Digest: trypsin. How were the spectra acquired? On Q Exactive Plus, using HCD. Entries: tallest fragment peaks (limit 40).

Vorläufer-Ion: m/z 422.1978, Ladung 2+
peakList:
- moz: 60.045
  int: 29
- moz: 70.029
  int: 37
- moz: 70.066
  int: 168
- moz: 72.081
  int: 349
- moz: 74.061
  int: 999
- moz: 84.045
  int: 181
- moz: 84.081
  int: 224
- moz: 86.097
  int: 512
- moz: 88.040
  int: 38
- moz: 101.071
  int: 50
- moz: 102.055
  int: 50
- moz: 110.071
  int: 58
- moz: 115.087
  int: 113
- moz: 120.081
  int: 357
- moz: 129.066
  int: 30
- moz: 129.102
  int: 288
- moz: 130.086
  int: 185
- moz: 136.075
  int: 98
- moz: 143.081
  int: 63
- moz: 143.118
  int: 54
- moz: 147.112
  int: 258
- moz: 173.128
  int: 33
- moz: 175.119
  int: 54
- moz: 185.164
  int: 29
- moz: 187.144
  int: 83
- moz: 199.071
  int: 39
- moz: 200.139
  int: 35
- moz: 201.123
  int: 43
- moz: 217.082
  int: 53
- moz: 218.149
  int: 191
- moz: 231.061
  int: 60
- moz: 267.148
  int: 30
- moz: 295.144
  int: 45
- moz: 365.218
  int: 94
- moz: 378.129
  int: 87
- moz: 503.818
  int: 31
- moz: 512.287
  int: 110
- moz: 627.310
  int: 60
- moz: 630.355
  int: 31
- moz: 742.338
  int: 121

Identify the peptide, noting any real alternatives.
TDDFFAK - secure

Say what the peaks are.
a1+ 74.061 | imm. F 120.081 | y1-H2O+ 129.102 | y1+ 147.112 | imm. K-NH3 84.081 | y2+ 218.149 | y1-NH3+ 130.086 | y6+ 742.338 | y4+ 512.287 | y3+ 365.218 | DDF internal 378.129 | DD internal 231.061 | y5+ 627.310 | b2+ 217.082 | FF internal 295.144 | y2-NH3+ 201.123 | b2-H2O+ 199.071 | imm. D 88.040 | y2-H2O+ 200.139 | FF-CO internal 267.148

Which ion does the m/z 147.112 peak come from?
That's y1+ at m/z 147.112, in other words the last residue (K), charge 1+.

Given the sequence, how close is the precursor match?
With a calculated m/z of 422.1978, the error comes to 0.0 ppm.